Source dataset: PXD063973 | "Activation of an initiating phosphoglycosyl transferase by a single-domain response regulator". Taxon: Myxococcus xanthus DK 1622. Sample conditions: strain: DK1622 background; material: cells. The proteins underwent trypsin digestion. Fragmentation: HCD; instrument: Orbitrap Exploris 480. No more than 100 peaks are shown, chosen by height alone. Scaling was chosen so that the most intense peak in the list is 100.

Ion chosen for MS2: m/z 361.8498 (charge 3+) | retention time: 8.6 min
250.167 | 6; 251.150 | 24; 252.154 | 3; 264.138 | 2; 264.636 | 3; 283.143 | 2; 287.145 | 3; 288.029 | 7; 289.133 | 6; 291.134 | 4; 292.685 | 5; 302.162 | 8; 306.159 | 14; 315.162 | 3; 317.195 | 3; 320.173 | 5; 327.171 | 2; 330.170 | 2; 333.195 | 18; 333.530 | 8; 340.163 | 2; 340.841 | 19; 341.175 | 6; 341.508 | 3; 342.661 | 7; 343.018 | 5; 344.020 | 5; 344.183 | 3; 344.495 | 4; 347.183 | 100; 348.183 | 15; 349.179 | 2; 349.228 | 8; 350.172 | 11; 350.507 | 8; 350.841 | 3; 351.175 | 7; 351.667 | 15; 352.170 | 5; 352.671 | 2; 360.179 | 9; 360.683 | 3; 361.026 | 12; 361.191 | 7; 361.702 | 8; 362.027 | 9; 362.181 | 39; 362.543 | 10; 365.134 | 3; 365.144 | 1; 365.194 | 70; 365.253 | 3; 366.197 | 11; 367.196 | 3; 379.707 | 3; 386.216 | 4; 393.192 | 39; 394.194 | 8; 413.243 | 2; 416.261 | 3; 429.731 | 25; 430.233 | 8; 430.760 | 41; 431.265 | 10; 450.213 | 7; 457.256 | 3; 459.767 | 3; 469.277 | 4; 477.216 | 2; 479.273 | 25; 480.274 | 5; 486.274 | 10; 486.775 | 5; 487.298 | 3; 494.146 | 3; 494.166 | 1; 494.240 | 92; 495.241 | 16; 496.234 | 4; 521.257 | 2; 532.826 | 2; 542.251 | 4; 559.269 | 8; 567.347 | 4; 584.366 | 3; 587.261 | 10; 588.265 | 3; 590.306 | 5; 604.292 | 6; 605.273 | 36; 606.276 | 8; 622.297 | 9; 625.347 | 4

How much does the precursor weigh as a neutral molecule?
Take the m/z, subtract 1.00728, multiply what remains by 3, and you get 1082.528 Da.

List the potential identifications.
HINPQTSMR, 99%

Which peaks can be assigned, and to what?
y2 +MR at 306.159, y3 +S at 393.192, y4 +T at 494.240, y5 +Q at 622.297, y6++ +P at 360.179, b2 +HI at 251.150, b3 +N at 365.194, b5 +PQ at 590.306, y2-NH3 at 289.133, y4-NH3 at 477.216, y5-H2O at 604.292, y5-NH3 at 605.273, y6-NH3++ at 351.667, b3-H2O at 347.183, b5-NH3++ at 287.145, int. NPQ at 340.163, b2 isotope at 252.154, b3-H2O isotope at 348.183, y6-NH3++ isotope at 352.170, y6-NH3++ 2nd isotope at 352.671, y6++ isotope at 360.683, b3 isotope at 366.197, y3 isotope at 394.194, y4 isotope at 495.241, y5-NH3 isotope at 606.276

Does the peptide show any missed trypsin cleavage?
None present.